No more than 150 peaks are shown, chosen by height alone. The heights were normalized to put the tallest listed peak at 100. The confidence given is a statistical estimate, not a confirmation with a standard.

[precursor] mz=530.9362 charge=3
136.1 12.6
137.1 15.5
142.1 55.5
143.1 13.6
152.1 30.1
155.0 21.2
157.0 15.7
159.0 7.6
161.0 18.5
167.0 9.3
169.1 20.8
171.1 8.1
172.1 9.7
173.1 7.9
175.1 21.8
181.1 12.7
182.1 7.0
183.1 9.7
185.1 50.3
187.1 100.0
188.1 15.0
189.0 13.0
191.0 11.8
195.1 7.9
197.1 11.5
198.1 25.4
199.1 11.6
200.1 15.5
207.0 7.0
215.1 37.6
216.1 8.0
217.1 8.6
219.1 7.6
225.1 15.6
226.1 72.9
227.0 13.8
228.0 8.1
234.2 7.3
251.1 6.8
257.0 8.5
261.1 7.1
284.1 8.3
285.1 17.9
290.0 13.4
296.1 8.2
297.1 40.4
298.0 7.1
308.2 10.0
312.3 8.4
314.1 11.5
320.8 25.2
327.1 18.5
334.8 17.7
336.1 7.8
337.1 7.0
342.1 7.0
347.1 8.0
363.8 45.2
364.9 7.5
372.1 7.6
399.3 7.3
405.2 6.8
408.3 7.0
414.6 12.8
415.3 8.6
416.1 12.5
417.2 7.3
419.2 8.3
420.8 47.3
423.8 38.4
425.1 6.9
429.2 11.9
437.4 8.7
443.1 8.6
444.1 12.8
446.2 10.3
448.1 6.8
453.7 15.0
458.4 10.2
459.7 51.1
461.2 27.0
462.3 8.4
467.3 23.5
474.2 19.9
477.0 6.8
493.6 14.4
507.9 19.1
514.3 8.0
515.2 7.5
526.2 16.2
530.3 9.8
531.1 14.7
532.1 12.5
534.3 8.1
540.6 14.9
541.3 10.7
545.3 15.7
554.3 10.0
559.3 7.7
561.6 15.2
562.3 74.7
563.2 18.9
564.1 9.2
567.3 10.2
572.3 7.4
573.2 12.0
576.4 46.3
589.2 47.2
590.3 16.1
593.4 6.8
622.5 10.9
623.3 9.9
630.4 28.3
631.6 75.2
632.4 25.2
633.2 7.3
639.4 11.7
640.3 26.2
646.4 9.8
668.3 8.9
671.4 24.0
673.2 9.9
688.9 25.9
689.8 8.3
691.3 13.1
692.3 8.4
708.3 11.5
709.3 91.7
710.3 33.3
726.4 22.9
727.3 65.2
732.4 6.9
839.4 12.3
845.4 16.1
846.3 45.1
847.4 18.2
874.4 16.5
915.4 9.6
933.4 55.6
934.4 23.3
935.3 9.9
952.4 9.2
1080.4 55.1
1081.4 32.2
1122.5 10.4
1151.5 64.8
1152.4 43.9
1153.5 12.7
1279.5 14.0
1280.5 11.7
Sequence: LTPQAFSHFTFER[+10.0083] [almost certain]
Formula: C68[13C]6H105N15[15N]4O20
Mass error: +0.1 ppm
Taxon: Homo sapiens
Fragment annotation: 187.1 a2, 709.3 y5, 562.3 y4, 1151.5 y9, 933.4 y7, 1080.4 y8, 459.7 y11(3+), 185.1 y1, 576.4 y9(2+), 846.3 y6, 1152.4 y9+i, 297.1 y2-NH3, 423.8 y6(2+), 215.1 b2, 710.3 y5+i, 1081.4 y8+i, 461.2 y3, 688.9 y11(2+), 467.3 y7(2+), 934.4 y7+i, 563.2 y4+i, 847.4 y6+i, 1279.5 y10, 691.3 y5-H2O, 444.1 y3-NH3, 1280.5 y10+i, 639.4 b11(2+), 197.1 b2-H2O, 314.1 y2, 443.1 y3-H2O, 462.3 y3+i, 284.1 a3, 296.1 y2-H2O

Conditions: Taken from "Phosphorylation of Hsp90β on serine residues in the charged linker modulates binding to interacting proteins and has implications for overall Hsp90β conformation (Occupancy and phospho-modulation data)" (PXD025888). This sample is of Homo sapiens origin. Spectra were acquired on Orbitrap Fusion. The fragment scans are low resolution (about ±0.5 m/z).